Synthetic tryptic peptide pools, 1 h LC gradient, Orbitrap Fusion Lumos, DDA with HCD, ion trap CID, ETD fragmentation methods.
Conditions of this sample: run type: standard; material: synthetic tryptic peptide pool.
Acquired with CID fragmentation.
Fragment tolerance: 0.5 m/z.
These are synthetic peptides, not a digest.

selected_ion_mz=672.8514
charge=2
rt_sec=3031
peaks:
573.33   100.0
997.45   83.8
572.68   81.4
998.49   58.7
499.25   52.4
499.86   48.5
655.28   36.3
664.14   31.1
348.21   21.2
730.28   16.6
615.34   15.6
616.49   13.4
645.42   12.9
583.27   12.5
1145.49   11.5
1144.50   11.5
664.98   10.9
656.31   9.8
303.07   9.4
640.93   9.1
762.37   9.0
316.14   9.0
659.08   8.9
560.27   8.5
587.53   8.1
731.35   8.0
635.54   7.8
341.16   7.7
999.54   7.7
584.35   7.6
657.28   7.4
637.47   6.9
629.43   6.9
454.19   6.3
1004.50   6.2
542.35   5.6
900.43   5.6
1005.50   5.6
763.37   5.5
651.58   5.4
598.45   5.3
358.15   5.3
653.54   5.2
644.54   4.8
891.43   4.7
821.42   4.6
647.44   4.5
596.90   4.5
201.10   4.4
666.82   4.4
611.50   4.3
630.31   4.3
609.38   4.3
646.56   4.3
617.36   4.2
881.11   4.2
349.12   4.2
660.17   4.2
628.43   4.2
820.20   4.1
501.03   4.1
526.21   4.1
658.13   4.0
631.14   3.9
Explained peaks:
- y3 +HQG, 341.16
- y4 +I, 454.19
- y5 +E, 583.27
- y6 +F, 730.28
- y8 +GL, 900.43
- y9 +P, 997.45
- y9^2+, 499.25
- y10 +F, 1144.50
- y10^2+, 572.68
- y11^2+ +I, 629.43
- b2 +SI, 201.10
- b3 +F, 348.21
- b6 +PGL, 615.34
- b7 +F, 762.37
- b8 +E, 891.43
- b9 +I, 1004.50
- p-H2O^2+, 664.14
- y6 isotope, 731.35
- b7 isotope, 763.37
- y9 isotope, 998.49
Match: SIFPGLFEIHQG
Estimated probability: 99%
Not ruled out: -
Modifications: none; Molecular formula: C64H93N15O17; Monoisotopic mass: 1343.6874 Da; Explained intensity: 50%; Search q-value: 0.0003; Measured neutral mass: 1343.688 Da